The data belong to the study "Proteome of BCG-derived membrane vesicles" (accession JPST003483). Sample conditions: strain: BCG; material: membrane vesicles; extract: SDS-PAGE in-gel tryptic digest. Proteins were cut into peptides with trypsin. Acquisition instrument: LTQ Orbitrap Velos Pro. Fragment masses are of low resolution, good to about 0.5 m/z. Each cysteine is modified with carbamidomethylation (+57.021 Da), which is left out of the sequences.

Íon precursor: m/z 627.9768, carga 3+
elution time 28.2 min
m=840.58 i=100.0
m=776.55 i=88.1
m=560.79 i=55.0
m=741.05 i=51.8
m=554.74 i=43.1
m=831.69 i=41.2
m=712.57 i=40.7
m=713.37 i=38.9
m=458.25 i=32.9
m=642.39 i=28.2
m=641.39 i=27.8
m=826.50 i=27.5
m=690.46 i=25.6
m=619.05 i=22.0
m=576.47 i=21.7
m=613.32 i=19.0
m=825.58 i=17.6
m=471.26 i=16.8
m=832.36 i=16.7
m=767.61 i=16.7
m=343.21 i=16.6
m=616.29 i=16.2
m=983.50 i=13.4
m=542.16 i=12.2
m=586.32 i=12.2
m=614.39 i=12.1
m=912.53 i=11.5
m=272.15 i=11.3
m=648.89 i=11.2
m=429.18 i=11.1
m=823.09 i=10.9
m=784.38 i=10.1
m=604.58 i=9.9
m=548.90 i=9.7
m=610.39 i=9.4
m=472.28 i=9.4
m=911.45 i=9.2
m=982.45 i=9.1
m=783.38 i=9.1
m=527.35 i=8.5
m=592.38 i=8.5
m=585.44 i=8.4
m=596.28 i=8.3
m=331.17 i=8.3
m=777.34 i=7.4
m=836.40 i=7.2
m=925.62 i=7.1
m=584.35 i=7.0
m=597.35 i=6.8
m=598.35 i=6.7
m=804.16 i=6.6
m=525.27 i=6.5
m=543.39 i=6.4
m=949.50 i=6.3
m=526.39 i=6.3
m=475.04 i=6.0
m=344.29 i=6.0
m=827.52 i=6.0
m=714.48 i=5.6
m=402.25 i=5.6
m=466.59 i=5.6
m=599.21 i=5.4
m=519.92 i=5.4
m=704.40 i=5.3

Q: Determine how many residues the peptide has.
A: A total of 17 residues.

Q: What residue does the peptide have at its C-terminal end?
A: Arginine (R)

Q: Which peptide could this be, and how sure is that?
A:
* AMQATIDLHDSLQPGER [99%]

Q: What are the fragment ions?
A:
- b3, 331.17
- y3-H2O, 343.21
- b4, 402.25
- y4, 458.25
- y9++, 519.92
- b10++, 548.90
- y15+++, 560.79
- y10++, 576.47
- y5, 586.32
- b11++, 592.38
- y16+++, 604.58
- b6, 616.29
- b12++, 648.89
- y12++, 690.46
- b13++, 712.57
- y13++, 741.05
- y14++, 776.55
- y15++, 840.58